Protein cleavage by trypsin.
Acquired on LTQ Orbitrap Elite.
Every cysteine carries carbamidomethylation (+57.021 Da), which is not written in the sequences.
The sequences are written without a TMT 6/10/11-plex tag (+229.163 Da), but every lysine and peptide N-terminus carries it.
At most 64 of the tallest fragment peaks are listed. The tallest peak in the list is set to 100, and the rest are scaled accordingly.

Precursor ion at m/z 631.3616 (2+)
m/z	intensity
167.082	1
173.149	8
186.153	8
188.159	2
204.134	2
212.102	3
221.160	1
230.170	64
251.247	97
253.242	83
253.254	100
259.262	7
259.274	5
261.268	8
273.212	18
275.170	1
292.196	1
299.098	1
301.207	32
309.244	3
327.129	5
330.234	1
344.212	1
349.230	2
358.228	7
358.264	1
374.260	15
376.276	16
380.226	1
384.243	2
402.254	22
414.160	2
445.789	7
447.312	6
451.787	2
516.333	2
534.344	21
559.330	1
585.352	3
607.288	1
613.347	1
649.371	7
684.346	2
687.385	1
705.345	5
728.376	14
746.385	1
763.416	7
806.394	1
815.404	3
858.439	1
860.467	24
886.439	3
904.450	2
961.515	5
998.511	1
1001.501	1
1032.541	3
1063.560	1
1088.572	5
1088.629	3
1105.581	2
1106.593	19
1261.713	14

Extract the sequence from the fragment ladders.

The precursor's neutral mass is 1260.709 Da, given m/z 631.3616 and charge 2+.

The y ladder begins at 19.018 (water plus a proton) and is read from the C-terminus:
y1 376.276: +357.258 = K(+229.16)
y2 447.312: +71.036 = A
y3 534.344: +87.032 = S
y4 649.371: +115.027 = D
y5 763.416: +114.045 = N
y6 860.467: +97.051 = P
y7 961.515: +101.048 = T
Gap between the last y ion and the whole peptide (MH+): 300.20 = A with the terminal +229.16

The b series goes from the N-terminus, and its starting value is a proton (1.007):
b1 301.207: +300.200 = A with the terminal +229.16
b2 402.254: +101.047 = T
b4 613.347: +211.093 = a mass that would fit N + P
b5 728.376: +115.029 = D
b6 815.404: +87.028 = S
b7 886.439: +71.035 = A
Going from the last b ion to the whole peptide (MH+ minus water): 357.27 = K(+229.16)

Answer: the peptide is ATPNDSAK, with calculated mass 1260.708 Da.

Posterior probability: 99%
What each peak is:
- intact tag, 230.170
- a1, 273.212
- b1, 301.207
- int. PND, 327.129
- y1-H2O, 358.264
- a2, 374.260
- y1, 376.276
- b2-H2O, 384.243
- b2, 402.254
- int. PNDS, 414.160
- y2, 447.312
- y3-H2O, 516.333
- y3, 534.344
- a4, 585.352
- b4, 613.347
- y4, 649.371
- b5, 728.376
- y5-NH3, 746.385
- y5, 763.416
- b6, 815.404
- y6, 860.467
- b7, 886.439
- y7, 961.515
- precursor, 1261.713